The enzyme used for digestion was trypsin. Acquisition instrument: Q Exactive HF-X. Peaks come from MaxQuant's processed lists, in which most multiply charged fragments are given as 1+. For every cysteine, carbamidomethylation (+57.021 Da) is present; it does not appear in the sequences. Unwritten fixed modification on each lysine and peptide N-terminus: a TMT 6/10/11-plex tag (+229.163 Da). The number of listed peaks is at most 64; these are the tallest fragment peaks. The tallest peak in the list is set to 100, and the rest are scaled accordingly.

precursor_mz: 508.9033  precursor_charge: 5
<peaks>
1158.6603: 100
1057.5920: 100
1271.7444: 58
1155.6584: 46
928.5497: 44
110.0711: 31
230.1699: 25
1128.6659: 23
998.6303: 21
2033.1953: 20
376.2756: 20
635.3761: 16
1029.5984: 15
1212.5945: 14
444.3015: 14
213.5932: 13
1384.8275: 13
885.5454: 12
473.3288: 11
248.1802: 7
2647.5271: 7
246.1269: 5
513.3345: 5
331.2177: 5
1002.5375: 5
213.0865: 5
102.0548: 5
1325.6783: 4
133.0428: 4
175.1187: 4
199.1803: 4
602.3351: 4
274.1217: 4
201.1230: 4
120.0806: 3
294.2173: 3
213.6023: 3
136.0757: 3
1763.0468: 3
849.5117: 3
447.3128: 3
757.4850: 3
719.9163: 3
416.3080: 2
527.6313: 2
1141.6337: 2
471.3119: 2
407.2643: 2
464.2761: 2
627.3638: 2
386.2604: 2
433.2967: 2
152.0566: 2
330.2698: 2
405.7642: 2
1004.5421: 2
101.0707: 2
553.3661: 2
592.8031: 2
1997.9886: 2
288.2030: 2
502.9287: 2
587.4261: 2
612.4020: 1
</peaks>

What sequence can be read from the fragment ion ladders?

At charge 5+, a precursor m/z of 508.9033 gives a neutral mass of 2539.480 Da.

The y series goes from the C-terminus, and its starting value is water plus a proton (19.018):
y1 376.2756: +357.2578 = K(+229.16)
y2 473.3288: +97.0532 = P
y4 757.4850: +284.1562 = a gap, perhaps Q + R
y5 885.5454: +128.0604 = Q
y6 998.6303: +113.0849 = L/I
y7 1158.6603: +160.0300 = C(+57.02)
y8 1271.7444: +113.0841 = L/I
y9 1384.8275: +113.0831 = L/I
MH+ - last y ion: 1155.66 = an unresolved gap

b ladder, starting at 1.007 for a proton, read from the N-terminus:
b1 587.4261: +586.4188 = K(+229.16) with the terminal +229.16
b? 928.5497: +341.1236 = an unresolved gap
b? 1057.5920: +129.0423 = E

Given the precursor mass, the b ion at 1057.5920 and the y ion at 1384.8275 break bonds that are 99.08 apart: V

Combined: K<341.1236>EVLLCLQ<284.1562>PK. These steps give only the mass of each gap. Read L as L or I.

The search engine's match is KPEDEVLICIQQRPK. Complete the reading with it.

- PED: calculated 341.122, observed 341.1236
- QR: calculated 284.160, observed 284.1562
Its calculated mass is 2539.476 Da, and the precursor gives 2539.480.

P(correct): 99%
Fragment assignments: y7 = 1158.6603, b5 = 1057.5920, y8 = 1271.7444, b4 = 928.5497, tag ion = 230.1699, y6 = 998.6303, y1 = 376.2756, b7(2+) = 635.3761, a5 = 1029.5984, y9 = 1384.8275, y5 = 885.5454, y2 = 473.3288, internal IC-28 = 246.1269, imm. E = 102.0548, imm. C(cam) = 133.0428, internal IC = 274.1217, b1(2+) = 294.2173, y4 = 757.4850, y7-17 = 1141.6337, b3(2+) = 407.2643, imm. Q = 101.0707, b1 = 587.4261, y3-17 = 612.4020